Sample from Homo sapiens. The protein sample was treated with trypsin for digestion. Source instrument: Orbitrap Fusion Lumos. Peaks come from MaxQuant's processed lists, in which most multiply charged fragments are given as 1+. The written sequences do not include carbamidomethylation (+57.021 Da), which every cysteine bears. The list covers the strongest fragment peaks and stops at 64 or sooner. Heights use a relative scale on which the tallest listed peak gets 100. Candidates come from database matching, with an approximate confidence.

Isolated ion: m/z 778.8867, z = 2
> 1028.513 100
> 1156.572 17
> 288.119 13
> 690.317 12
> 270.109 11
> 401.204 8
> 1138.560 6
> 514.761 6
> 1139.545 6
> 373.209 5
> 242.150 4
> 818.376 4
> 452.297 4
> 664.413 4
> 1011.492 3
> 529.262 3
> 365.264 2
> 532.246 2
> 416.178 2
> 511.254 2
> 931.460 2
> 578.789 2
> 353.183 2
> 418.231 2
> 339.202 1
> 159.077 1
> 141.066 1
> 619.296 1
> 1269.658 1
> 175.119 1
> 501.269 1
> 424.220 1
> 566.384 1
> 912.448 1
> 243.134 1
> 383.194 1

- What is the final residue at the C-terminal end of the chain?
  Arginine, symbol R.

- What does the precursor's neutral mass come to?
  Result 1555.759 Da; calc: (m/z − 1.00728) × 2.

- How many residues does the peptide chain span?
  A total of 14 residues.

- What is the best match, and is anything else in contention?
  ASEIQPLQGTNENR (secure, 99%)

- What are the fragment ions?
  175.12 [y1] | 532.25 [y4] | 690.32 [y6] | 818.38 [y7] | 931.46 [y8] | 1028.51 [y9] | 514.76 [y9 2+] | 1156.57 [y10] | 578.79 [y10 2+] | 1269.66 [y11] | 159.08 [b2] | 288.12 [b3] | 401.20 [b4] | 529.26 [b5] | 1011.49 [y9-NH3] | 1138.56 [y10-H2O] | 1139.55 [y10-NH3] | 141.07 [b2-H2O] | 270.11 [b3-H2O] | 383.19 [b4-H2O] | 511.25 [b5-H2O] | 373.21 [a4] | 501.27 [a5] | 242.15 [internal IQ] | 243.13 [internal EI] | 339.20 [internal IQP]

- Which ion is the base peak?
  The ion at m/z 1028.513 is y9, corresponding to the last 9 residues (PLQGTNENR), charge 1+.

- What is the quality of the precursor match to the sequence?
  Against the calculated m/z of 778.8868, the error is -0.1 ppm.

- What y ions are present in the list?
  y1, y4, y6, y7, y8, y9, y10 and y11.